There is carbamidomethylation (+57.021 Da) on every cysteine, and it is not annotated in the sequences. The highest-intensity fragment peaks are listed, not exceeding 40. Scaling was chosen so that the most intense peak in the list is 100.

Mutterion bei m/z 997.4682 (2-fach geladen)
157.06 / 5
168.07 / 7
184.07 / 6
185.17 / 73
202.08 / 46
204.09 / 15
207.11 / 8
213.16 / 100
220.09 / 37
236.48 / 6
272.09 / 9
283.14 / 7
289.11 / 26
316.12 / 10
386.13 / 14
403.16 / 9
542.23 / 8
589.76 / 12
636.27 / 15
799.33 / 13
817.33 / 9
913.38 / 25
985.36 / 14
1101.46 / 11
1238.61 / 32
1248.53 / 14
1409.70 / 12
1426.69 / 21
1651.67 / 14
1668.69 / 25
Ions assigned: 185.17 = a2; 202.08 = y2-H2O; 213.16 = b2; 220.09 = y2; 283.14 = int PNA; 289.11 = int SNS; 316.12 = y3-H2O; 403.16 = y4-H2O; 636.27 = int PNATHD; 1238.61 = b11; 1426.69 = b13; 1651.67 = y15-NH3; 1668.69 = y15
Possible peptides: {"IVLPNATHDYNTSFSNSN": "high, 90%"}
PTMs: none | Elemental formula: C86H128N24O31 | Mass error: +2.1 ppm | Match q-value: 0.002 | From protein: Semaphorin-6D (Sema6d, Q76KF0) | Position in protein: 828-845 | Residues whose order the peaks leave open: I1-V2, P4-N11, T12-S13, F14-N16, S17-N18

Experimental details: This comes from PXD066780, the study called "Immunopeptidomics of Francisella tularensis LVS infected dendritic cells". The peptides under study were measured in the absence of a protease digestion step. The experiment used Q Exactive as its mass spectrometer.